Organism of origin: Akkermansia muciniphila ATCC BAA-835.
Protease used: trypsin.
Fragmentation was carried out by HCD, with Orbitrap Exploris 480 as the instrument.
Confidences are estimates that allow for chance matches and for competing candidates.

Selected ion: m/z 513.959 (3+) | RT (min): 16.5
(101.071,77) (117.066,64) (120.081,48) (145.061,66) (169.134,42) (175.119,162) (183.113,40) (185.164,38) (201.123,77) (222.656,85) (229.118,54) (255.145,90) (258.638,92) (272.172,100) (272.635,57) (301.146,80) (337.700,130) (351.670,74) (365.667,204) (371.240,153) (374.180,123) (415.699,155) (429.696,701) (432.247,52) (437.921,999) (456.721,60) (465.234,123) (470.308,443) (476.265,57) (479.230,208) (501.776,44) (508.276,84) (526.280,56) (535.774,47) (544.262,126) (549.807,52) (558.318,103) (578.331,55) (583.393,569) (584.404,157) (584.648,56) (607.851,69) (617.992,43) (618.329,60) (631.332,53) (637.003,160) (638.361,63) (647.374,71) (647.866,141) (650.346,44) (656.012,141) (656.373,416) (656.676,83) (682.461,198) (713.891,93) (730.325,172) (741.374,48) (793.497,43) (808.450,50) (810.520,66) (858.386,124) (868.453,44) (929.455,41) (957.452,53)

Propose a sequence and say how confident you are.
IDPVIGRDTEIRR
Posterior probability: 99%
Not ruled out: n/a

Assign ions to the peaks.
175.12 y_1, 222.66 y_3^2, 337.70 y_5^2, 501.78 y_8^2, 558.32 y_9^2, 607.85 y_10^2, 656.37 y_11^2, 437.92 y_11^3, 713.89 y_12^2, 476.27 y_12^3, 229.12 b_2, 549.81 y_9-NH3^2, 647.37 y_11-H2O^2, 647.87 y_11-NH3^2, 201.12 a_2
Looks chimeric with: SRYHGEQVLVVPR, 3+, precursor 513.95. Ions: 272.17 y_2, 371.24 y_3, 470.31 y_4, 544.26 b_4, 583.39 y_5, 682.46 y_6, 730.33 b_6, 810.52 y_7, 858.39 b_7, 957.45 b_8